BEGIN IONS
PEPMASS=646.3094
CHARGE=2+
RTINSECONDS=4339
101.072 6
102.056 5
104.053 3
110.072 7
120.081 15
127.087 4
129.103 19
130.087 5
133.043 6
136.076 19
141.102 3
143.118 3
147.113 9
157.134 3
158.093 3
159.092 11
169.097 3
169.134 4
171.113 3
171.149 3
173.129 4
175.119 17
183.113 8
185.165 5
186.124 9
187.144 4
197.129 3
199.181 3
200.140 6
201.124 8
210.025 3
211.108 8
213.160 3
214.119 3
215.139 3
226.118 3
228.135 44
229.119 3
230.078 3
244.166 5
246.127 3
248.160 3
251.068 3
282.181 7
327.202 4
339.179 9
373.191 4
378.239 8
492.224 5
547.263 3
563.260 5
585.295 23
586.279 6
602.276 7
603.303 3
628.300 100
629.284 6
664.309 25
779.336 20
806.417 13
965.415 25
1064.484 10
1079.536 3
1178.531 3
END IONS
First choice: INVWDTAGMER, probability 99%
Mods: none
Formula: C55H86N16O18S
Calculated monoisotopic mass: 1290.6027 Da
Precursor error: +1.2 ppm
Explained intensity: 36%
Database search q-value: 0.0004
Marked peaks:
| m/z | ion |
|---|---|
| 102.056 | E immonium |
| 104.053 | M immonium |
| 158.093 | y1-NH3 |
| 159.092 | W immonium |
| 175.119 | y1 |
| 186.124 | NV-CO internal |
| 200.140 | a2 |
| 211.108 | b2-NH3 |
| 214.119 | NV internal |
| 228.135 | b2 |
| 327.202 | b3 |
| 492.224 | y4 |
| 563.260 | y5 |
| 664.309 | y6 |
| 779.336 | y7 |
| 965.415 | y8 |
| 1064.484 | y9 |
| 1178.531 | y10 |

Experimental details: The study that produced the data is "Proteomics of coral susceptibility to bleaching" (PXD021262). Proteins were subjected to digestion with trypsin. Precursors were fragmented using HCD; instrument: Q Exactive.